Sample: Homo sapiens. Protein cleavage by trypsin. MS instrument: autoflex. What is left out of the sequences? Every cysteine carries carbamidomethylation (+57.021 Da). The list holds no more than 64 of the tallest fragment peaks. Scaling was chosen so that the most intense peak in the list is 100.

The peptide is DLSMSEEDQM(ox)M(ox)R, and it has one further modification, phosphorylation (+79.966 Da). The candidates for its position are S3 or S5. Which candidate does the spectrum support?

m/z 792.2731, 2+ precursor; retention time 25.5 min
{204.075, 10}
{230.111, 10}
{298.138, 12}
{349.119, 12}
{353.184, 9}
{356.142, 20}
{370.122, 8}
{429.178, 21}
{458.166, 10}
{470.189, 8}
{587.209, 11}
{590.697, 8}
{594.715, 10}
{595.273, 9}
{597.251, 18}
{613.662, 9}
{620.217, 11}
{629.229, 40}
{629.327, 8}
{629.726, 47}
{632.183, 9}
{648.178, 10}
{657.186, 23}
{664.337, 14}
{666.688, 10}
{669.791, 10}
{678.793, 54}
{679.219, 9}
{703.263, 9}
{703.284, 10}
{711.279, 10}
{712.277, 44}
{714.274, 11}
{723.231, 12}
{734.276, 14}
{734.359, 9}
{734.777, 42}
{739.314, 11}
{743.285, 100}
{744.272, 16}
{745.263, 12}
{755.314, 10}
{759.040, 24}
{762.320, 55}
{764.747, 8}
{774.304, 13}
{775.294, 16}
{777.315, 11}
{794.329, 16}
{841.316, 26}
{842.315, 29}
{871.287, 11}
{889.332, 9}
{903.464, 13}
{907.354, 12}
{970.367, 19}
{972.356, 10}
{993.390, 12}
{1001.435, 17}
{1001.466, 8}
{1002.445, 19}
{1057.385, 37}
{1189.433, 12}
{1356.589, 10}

The modification is placed on S3, which gives DLS(ph)MSEEDQM(ox)M(ox)R. Agreement with y9^2 at 594.715 and y8 at 1057.385 is found for S3 but not for S5.

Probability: 99%
Fragment annotation: b3-98 = 298.14, b4-98 = 429.18, y9^2 = 594.72, y4 = 597.25, y10-98^2 = 629.23, y10-98^2 iso1 = 629.73, y5 = 712.28, prec-98^2 = 743.29, b7-98 = 774.30, y6-64 = 777.32, y6 = 841.32, b8-98 = 889.33, y7 = 970.37, y8-64 = 993.39, y8 = 1057.39